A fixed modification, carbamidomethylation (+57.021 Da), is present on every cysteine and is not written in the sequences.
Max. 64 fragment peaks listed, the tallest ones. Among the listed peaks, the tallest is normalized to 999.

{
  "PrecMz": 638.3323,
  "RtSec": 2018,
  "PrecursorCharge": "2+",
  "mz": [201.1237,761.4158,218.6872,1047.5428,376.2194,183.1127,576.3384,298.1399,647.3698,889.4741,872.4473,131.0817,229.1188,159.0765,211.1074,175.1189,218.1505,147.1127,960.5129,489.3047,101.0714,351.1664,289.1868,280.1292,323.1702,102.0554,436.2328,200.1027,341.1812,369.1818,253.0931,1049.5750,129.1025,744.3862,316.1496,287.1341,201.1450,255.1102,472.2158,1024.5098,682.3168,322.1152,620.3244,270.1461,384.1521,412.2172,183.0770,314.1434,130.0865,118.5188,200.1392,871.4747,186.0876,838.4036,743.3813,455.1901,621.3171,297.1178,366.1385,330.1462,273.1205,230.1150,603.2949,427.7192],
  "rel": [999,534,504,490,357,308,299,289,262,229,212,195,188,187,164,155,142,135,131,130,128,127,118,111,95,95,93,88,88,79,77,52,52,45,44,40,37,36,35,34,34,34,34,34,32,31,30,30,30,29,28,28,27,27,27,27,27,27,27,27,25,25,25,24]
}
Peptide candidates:
* EVSAQNASISAAK: 99%
Molecular formula: C52H90N16O21 | Intensity explained: 74% | Bonds covered: 11 of 12 | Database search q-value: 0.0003 | Specificity: one end was not made by the enzyme | Order not shown by the fragments: E1-V2
Ions assigned: 101.0714 Imm-Q | 102.0554 a1+ | 129.1025 y1-H2O+ | 130.0865 y1-NH3+ | 131.0817 internal SA-CO | 147.1127 y1+ | 159.0765 internal SA | 186.0876 internal NA | 200.1027 internal AQ | 200.1392 y2-H2O+ | 201.1237 a2+ | 211.1074 b2-H2O+ | 218.1505 y2+ | 229.1188 b2+ | 230.1150 internal SAA | 255.1102 internal NAS-H2O | 273.1205 internal NAS | 287.1341 internal SAQ | 289.1868 y3+ | 298.1399 b3-H2O+ | 314.1434 internal AQN | 316.1496 b3+ | 369.1818 b4-H2O+ | 376.2194 y4+ | 436.2328 y9-H2O++ | 489.3047 y5+ | 576.3384 y6+ | 647.3698 y7+ | 682.3168 b7-H2O+ | 744.3862 y8-NH3+ | 761.4158 y8+ | 872.4473 y9-NH3+ | 889.4741 y9+ | 960.5129 y10+ | 1047.5428 y11+

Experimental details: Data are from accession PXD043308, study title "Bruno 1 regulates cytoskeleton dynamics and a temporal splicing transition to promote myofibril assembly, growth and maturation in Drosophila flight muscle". Origin (species): Drosophila melanogaster. Sample conditions: material: flight muscle. Digest: trypsin. The measurements used Q Exactive HF as the mass spectrometer and HCD for fragmentation.